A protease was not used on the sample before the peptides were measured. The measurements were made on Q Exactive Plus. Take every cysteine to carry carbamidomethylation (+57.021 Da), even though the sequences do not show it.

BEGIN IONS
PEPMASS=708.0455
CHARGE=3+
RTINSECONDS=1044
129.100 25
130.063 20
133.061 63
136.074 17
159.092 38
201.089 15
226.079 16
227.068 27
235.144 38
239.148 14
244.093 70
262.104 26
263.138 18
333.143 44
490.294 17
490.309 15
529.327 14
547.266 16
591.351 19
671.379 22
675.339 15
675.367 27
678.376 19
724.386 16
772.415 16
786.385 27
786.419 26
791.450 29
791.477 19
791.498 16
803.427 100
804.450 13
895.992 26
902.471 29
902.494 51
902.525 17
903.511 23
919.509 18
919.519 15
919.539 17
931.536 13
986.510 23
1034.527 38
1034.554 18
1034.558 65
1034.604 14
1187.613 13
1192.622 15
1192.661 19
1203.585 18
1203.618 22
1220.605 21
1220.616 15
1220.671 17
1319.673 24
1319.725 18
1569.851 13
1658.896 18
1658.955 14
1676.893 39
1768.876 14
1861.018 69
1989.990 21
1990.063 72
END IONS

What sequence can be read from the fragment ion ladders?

Precursor m/z = 708.0455, charge = 3+, neutral mass = 2121.115 Da.

y series | from C-terminus | start H2O + H+ (19.018):
y1 133.061: +114.043 = N
y2 262.104: +129.043 = E
y3 333.143: +71.039 = A
y5 547.266: +214.123 = possibly L/I + T
y6 675.367: +128.101 = K
y7 803.427: +128.060 = Q
y8 902.494: +99.067 = V
y10 1203.585: +301.091 = possibly D + W
From the last y ion to the intact peptide (MH+): 918.54 = a gap, left open

b ladder, read from the N-terminal end, beginning with a proton (1.007):
b2 263.138: +262.131 = possibly V + Y
b4 490.309: +227.171 = possibly K + V
b5 591.351: +101.042 = T
b6 678.376: +87.025 = S
b7 791.477: +113.101 = L/I
b8 919.519: +128.042 = Q
b9 1034.554: +115.035 = D
b10 1220.616: +186.062 = W
b ion 1676.893: +456.277 = a gap, left open
b ion 1861.018: +184.125 = possibly A + L/I
b ion 1990.063: +129.045 = E
From the final b ion to the full peptide (MH+, water subtracted): 114.05 = N

Across the two ladders, b 1676.893 to the complement of y 547.266: 101.03 = T
Across the two ladders, b 1676.893 to the complement of y 333.143: 113.09 = L/I

Combined: {262.131}{227.171}TSLQDWVQKTLAEN. These steps give only the mass of each gap. L is written for L/I.

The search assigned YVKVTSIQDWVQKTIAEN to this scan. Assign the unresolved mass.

The gap of 262.131 is YV, calculated 262.132.
The gap of 227.171 is KV, calculated 227.163.
The peptide's calculated mass is 2121.111 Da.

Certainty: 0.99
Peak labels:
133.061 y1
262.104 y2
333.143 y3
547.266 y5
675.367 y6
803.427 y7
902.494 y8
1203.585 y10
263.138 b2
490.309 b4
591.351 b5
678.376 b6
791.477 b7
919.519 b8
1034.554 b9
1220.616 b10
1319.725 b11
724.386 b12²⁺
1676.893 b14
1861.018 b16
1990.063 b17
244.093 y2-H2O
786.385 y7-NH3
1203.618 b10-NH3
1658.896 b14-H2O
986.510 b17-H2O²⁺
235.144 a2
1192.622 a10
201.089 internal AE
136.074 immonium Y
159.092 immonium W
903.511 y8 iso1